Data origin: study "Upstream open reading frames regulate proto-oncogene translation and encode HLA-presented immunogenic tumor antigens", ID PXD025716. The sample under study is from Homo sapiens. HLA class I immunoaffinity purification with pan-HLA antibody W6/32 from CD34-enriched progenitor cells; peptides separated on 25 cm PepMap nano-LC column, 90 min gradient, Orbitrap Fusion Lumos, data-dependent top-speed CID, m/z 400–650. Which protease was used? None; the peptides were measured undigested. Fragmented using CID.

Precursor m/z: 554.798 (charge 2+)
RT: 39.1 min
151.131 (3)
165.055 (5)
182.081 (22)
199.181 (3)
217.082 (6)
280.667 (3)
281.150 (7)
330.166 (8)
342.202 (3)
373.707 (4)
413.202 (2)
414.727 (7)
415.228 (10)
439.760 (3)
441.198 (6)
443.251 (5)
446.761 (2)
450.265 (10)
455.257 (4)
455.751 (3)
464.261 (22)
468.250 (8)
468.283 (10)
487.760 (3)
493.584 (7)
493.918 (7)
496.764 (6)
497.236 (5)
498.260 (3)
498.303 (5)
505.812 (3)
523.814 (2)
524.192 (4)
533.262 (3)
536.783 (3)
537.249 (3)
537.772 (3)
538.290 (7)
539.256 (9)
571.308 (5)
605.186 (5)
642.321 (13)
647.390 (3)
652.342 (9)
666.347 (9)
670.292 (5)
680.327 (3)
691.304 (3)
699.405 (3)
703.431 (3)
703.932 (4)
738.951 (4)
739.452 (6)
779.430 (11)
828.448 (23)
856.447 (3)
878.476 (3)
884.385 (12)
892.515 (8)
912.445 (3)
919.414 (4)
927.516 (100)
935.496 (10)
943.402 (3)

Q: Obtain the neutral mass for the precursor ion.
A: It comes to 1107.581 Da, via (m/z − 1.00728) × 2.

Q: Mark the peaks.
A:
182.08: y1
281.15: y2
538.29: y4
666.35: y5
779.43: y6
892.52: y7
446.76: y7++
217.08: b2
330.17: b3
443.25: b4
571.31: b5
699.41: b6
828.45: b7
414.73: b7++
927.52: b8
464.26: b8++
455.26: b8-H2O++
455.75: b8-NH3++

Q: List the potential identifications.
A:
#1 SEILQKEVY (99%)

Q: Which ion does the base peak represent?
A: m/z 927.516 corresponds to b8, i.e. the first 8 residues (SEILQKEV), charge 1+.

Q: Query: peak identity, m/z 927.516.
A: Peak at m/z 927.516, assigned b8: the first 8 residues (SEILQKEV), charge 1+.

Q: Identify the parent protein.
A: Vacuolar protein sorting-associated protein 45 (VPS45, Q9NRW7), residues 42 to 50.